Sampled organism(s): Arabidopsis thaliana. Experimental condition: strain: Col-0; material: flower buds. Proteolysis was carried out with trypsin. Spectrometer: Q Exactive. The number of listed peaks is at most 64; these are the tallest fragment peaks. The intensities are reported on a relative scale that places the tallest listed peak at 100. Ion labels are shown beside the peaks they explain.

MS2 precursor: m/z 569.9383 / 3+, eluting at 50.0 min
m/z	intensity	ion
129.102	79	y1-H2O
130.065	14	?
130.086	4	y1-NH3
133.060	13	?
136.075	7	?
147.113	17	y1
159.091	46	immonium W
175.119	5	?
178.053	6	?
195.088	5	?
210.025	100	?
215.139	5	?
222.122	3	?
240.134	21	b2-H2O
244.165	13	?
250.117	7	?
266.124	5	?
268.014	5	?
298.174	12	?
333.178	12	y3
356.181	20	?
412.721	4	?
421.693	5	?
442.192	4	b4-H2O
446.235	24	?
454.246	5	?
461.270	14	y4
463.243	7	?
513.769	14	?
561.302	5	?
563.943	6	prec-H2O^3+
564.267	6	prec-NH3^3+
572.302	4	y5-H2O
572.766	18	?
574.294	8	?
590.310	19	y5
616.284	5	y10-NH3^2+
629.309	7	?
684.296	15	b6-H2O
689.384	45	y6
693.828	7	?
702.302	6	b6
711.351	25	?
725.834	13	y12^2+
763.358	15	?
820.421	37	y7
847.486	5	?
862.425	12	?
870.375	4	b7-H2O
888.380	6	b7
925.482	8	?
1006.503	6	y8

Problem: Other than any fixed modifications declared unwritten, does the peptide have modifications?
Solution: Nope.

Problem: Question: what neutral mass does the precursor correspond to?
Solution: 1706.793 Da, from (m/z − 1.00728) × 3.

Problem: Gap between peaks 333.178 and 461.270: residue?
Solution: Observed 128.092, residue mass 128.095, matched to lysine (K).

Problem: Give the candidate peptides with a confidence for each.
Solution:
* EKSDQNWMVEKGEK, 99%

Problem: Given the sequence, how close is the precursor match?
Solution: Since the calculated m/z is 569.9384, the error works out to -0.2 ppm.

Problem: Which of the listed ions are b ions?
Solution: b6 and b7.

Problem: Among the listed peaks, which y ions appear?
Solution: y1, y3, y4, y5, y6, y7, y8 and y12.